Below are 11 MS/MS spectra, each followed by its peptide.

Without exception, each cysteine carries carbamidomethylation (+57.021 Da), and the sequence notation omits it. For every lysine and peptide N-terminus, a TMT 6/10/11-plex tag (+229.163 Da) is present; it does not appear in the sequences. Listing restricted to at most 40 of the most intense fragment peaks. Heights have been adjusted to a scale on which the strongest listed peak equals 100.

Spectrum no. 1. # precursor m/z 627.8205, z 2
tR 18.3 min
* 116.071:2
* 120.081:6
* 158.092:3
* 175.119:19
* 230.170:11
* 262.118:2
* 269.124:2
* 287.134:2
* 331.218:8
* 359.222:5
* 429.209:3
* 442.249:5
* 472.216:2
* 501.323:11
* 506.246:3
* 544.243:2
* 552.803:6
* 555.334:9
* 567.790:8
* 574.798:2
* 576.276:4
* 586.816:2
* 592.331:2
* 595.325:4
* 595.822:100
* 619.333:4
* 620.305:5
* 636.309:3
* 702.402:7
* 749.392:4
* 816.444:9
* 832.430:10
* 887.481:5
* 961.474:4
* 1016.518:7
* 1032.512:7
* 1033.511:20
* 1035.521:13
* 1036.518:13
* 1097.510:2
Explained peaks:
- y1 +R, 175.119
- y5, 636.309
- y6 +I, 749.392
- b2 +EM(ox), 506.246
- b3 +I, 619.333
- y1-NH3, 158.092
- y2-NH3, 287.134
- y4-NH3, 472.216
- y7-CH4SO, 832.430
- b2-CH4SO, 442.249
- b3-CH4SO, 555.334
- b4-CH4SO, 702.402
- b5-CH4SO, 816.444
- b6-CH4SO, 887.481
- b7-CH4SO, 1016.518
- a1, 331.218
- prec-CH4SO++, 595.822
- immonium F, 120.081
- intact tag, 230.170
Call: EM(ox)IFNAER
Estimated confidence: 0.90
Calculated mass: 1253.6277 Da
Residues whose order the peaks leave open: E1-M2, F4-E7

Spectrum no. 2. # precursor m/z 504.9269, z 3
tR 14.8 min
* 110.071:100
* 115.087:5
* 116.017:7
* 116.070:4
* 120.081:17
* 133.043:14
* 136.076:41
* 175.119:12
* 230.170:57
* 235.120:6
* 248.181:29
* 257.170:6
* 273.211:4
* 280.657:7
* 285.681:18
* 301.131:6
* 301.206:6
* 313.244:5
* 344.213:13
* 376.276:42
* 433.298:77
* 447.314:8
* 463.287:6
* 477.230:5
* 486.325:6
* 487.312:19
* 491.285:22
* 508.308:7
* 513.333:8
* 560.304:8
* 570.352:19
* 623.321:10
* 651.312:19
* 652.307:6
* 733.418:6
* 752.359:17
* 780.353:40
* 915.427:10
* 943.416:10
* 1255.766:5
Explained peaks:
- y1 +K, 376.276
- y2 +G, 433.298
- y3 +H, 570.352
- y3++, 285.681
- y4 +Y, 733.418
- b1 +N, 344.213
- b2 +F, 491.285
- b3 +C, 651.312
- b4 +E, 780.353
- b5 +Y, 943.416
- a2, 463.287
- a3, 623.321
- a4, 752.359
- a5, 915.427
- int(YH), 301.131
- immonium H, 110.071
- immonium F, 120.081
- immonium C(cam), 133.043
- immonium Y, 136.076
- intact tag, 230.170
Call: NFCEYHGK
Estimated confidence: 0.99
Calculated mass: 1511.7597 Da
Residues whose order the peaks leave open: none

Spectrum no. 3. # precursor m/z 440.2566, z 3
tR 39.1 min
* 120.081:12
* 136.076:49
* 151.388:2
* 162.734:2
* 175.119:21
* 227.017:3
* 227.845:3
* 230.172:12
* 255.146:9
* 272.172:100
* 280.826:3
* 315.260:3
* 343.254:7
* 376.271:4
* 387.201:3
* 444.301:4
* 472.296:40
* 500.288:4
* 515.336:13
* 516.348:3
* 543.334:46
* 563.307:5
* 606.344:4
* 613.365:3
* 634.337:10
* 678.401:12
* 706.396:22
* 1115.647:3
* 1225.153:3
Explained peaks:
- y1 +R, 175.119
- y2 +P, 272.172
- y3 +D, 387.201
- y5 +IL, 613.365
- b1 +L, 343.254
- b2 +E, 472.296
- b3 +A, 543.334
- b4 +Y, 706.396
- y2-NH3, 255.146
- a1, 315.260
- a2, 444.301
- a3, 515.336
- a4, 678.401
- immonium Y, 136.076
- intact tag, 230.172
Call: LEAYILDPR
Estimated confidence: 0.99
Calculated mass: 1317.7495 Da
Residues whose order the peaks leave open: none

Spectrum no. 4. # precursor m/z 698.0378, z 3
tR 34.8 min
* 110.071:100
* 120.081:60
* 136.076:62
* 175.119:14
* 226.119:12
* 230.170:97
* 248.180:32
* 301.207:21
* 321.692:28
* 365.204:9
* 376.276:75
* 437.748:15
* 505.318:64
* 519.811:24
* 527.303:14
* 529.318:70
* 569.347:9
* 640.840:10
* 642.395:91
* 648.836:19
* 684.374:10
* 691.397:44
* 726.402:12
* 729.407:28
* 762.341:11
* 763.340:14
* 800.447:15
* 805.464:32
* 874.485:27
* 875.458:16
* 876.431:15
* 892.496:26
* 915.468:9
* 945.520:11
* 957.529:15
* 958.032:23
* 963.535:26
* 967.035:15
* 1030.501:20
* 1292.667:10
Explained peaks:
- y1 +K, 376.276
- y2 +E, 505.318
- y3++ +H, 321.692
- y4 +S, 729.407
- y4++, 365.204
- y5 +A, 800.447
- y6 +D, 915.468
- y7 +D, 1030.501
- b1 +A, 301.207
- b3 +LD, 529.318
- b4 +I, 642.395
- b5 +Y, 805.464
- b6 +S, 892.496
- b7 +A, 963.535
- b10 +VDD, 1292.667
- b6-H2O, 874.485
- b7-H2O, 945.520
- immonium H, 110.071
- immonium Y, 136.076
- intact tag, 230.170
Call: ALDIYSAVDDASHEK
Estimated confidence: 0.99
Calculated mass: 2091.0890 Da
Residues whose order the peaks leave open: L2-D3

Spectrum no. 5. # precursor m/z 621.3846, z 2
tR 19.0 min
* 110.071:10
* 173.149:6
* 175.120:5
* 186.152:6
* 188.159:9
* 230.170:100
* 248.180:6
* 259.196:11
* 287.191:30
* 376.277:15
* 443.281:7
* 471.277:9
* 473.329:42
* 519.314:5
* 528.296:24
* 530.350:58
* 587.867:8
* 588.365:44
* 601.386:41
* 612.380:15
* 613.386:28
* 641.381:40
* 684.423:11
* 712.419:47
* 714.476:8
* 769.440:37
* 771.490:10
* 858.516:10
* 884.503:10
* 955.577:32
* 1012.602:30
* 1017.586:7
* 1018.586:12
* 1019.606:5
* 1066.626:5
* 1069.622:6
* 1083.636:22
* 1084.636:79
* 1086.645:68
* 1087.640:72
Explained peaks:
- y1 +K, 376.277
- y2 +P, 473.329
- y3 +G, 530.350
- y4 +A, 601.386
- y5 +L, 714.476
- y6 +G, 771.490
- y7 +S, 858.516
- y8 +P, 955.577
- b1 +G, 287.191
- b3 +PS, 471.277
- b4 +G, 528.296
- b5 +L, 641.381
- b6 +A, 712.419
- b7 +G, 769.440
- a1, 259.196
- a3, 443.281
- a5, 613.386
- a6, 684.423
- prec-H2O++, 612.380
- intact tag, 230.170
Call: GPSGLAGPK
Estimated confidence: 0.99
Calculated mass: 1240.7545 Da
Residues whose order the peaks leave open: none

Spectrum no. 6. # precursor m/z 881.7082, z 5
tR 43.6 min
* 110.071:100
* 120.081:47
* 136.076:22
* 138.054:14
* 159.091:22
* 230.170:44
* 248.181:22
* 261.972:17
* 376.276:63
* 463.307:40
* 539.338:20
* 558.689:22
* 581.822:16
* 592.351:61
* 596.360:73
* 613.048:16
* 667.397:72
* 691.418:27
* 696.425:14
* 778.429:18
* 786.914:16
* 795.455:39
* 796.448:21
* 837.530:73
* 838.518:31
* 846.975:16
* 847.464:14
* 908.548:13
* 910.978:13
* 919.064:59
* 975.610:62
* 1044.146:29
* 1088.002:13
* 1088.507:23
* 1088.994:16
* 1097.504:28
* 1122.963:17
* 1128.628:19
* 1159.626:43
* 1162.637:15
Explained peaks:
- y1 +K, 376.276
- y2 +Y, 539.338
- y3 +G, 596.360
- y4 +A, 667.397
- y5 +Q, 795.455
- y6 +L, 908.548
- y19++, 1159.626
- b9++, 837.530
- b9+++, 558.689
- b10++ +Y, 919.064
- b10+++, 613.048
- b11++ +I, 975.610
- b12+++ +H, 696.425
- b24+++, 1128.628
- y5-NH3, 778.429
- immonium H, 110.071
- immonium F, 120.081
- immonium Y, 136.076
- intact tag, 230.170
Call: LKKPVAFSDYIHPVCLPDRETAASLLQAGYK
Estimated confidence: 0.90
Calculated mass: 4403.4851 Da
Residues whose order the peaks leave open: L1-D9, P13-S24

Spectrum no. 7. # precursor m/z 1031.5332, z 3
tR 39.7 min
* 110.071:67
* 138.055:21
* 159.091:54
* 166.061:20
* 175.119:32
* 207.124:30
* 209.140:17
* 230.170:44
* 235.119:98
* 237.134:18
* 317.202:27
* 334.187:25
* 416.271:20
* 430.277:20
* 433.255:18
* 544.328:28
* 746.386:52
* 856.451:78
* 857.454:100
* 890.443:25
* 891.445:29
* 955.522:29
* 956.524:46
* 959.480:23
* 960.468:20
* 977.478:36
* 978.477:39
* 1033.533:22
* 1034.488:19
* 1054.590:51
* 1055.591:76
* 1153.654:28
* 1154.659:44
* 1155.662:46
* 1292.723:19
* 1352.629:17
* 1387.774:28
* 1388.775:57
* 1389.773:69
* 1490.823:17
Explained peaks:
- y1 +R, 175.119
- y4 +ALA, 430.277
- y8, 856.451
- y9 +V, 955.522
- y10 +V, 1054.590
- y11 +V, 1153.654
- y13 +PH, 1387.774
- b1 +S, 317.202
- b2 +V, 416.271
- b4 +GA, 544.328
- b6 +SD, 746.386
- b8 +GS, 890.443
- b9 +S, 977.478
- y19-H2O++, 956.524
- int(PH-CO), 207.124
- int(HV-CO), 209.140
- int(PH), 235.119
- int(HV), 237.134
- int(PHV), 334.187
- int(PHVV), 433.255
- immonium H, 110.071
- immonium W, 159.091
- intact tag, 230.170
- b9 isotope, 978.477
Call: SVGASDGSSWEGVGVTPHVVVPAEEALAR
Estimated confidence: 0.90
Calculated mass: 3091.5777 Da
Residues whose order the peaks leave open: G3-A4, S5-D6, G7-S8, W10-T16, P17-H18, P22-E25, A26-A28

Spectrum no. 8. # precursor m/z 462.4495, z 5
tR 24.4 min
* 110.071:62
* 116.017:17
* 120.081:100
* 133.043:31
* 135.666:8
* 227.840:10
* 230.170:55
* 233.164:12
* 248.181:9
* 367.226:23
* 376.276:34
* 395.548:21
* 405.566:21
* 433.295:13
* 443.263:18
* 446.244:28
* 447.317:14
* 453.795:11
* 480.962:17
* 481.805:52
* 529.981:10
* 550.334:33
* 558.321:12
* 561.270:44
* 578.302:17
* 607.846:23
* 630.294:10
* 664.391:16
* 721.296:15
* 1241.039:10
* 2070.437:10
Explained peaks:
- y1 +K, 376.276
- y2 +G, 433.295
- y5++ +GKD, 481.805
- y6++ +H, 550.334
- y6+++, 367.226
- y7++ +D, 607.846
- y7+++, 405.566
- y8++ +L, 664.391
- y8+++, 443.263
- y9+++ +I, 480.962
- y10+++ +F, 529.981
- b2 +SE, 446.244
- b3 +D, 561.270
- b4 +C, 721.296
- immonium H, 110.071
- immonium F, 120.081
- immonium C(cam), 133.043
- intact tag, 230.170
Call: SEDCFILDHGKDGK
Estimated confidence: 0.99
Calculated mass: 2307.2138 Da
Residues whose order the peaks leave open: S1-E2, G10-D12

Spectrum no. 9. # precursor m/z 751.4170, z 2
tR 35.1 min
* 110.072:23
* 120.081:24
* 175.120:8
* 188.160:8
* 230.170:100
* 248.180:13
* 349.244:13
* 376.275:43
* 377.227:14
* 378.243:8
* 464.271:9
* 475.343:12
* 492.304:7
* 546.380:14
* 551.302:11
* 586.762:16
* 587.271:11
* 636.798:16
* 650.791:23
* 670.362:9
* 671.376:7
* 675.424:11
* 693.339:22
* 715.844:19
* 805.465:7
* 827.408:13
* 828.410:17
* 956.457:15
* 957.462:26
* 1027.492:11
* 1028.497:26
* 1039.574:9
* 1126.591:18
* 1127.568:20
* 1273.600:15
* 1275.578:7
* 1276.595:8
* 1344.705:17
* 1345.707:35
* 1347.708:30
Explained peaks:
- y1 +K, 376.275
- y2 +V, 475.343
- y3 +A, 546.380
- y4 +E, 675.424
- b2 +FS, 464.271
- b3 +S, 551.302
- b5 +FE, 827.408
- b6 +E, 956.457
- b7 +A, 1027.492
- a1, 349.244
- immonium F, 120.081
- intact tag, 230.170
Call: FSSFEEAVK
Estimated confidence: 0.99
Calculated mass: 1500.8230 Da
Residues whose order the peaks leave open: F1-S2, F4-E5

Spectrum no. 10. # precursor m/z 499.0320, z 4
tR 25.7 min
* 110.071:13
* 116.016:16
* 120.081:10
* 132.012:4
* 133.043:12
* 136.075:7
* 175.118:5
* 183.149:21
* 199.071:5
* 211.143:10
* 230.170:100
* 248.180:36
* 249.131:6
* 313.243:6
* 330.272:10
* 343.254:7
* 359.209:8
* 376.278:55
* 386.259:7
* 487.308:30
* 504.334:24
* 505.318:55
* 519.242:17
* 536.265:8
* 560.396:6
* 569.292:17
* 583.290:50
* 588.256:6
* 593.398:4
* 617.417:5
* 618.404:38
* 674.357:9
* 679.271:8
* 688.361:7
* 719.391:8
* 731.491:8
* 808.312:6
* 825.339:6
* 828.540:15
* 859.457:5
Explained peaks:
- y1 +K, 376.278
- y2 +E, 505.318
- y3 +L, 618.404
- y4 +L, 731.491
- y5 +P, 828.540
- y6++ +K, 593.398
- b1 +E, 359.209
- b2 +C, 519.242
- b3 +C, 679.271
- b4 +E, 808.312
- b5++ +K, 583.290
- b7++ +PL, 688.361
- y2-H2O, 487.308
- int(PL-CO), 183.149
- int(PL), 211.143
- immonium C(cam), 133.043
- intact tag, 230.170
Call: ECCEKPLLEK
Estimated confidence: 0.99
Calculated mass: 1992.0993 Da
Residues whose order the peaks leave open: none

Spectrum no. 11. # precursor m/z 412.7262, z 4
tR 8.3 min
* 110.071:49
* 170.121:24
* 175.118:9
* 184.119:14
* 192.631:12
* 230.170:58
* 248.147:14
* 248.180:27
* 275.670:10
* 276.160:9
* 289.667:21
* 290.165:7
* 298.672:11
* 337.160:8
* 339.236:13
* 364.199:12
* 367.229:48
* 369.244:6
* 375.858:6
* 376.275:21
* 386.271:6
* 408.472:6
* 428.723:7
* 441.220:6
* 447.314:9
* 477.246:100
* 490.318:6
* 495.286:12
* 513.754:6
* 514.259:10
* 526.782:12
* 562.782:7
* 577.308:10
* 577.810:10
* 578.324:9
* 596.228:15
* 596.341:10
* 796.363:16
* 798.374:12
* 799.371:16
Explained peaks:
- y1 +R, 175.118
- y6++, 526.782
- y7++ +T, 577.308
- b1 +H, 367.229
- b1++, 184.119
- b2 +Q, 495.286
- b2++, 248.147
- b3 +T, 596.341
- b3++, 298.672
- b3-H2O, 578.324
- b3-H2O++, 289.667
- a1, 339.236
- prec-NH3++++, 408.472
- immonium H, 110.071
- intact tag, 230.170
- y7++ isotope, 577.810
Call: HQTKCSICR
Estimated confidence: 0.90
Calculated mass: 1646.8751 Da
Residues whose order the peaks leave open: K4-C8

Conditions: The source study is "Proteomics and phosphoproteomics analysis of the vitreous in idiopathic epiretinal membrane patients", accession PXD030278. Sample organism: Homo sapiens. The study characterizes the vitreous proteome and phosphoproteome of patients with idiopathic epiretinal membrane, compared with patients with idiopathic macular hole as controls, to find fibrosis-related biomarkers and therapeutic targets. Samples were TMT-labelled and pooled, with parallel reaction monitoring used for verification. Sample conditions: material: vitreous humor. Peptides were generated by digestion with trypsin. Fragmentation: HCD; instrument: Orbitrap Exploris 480.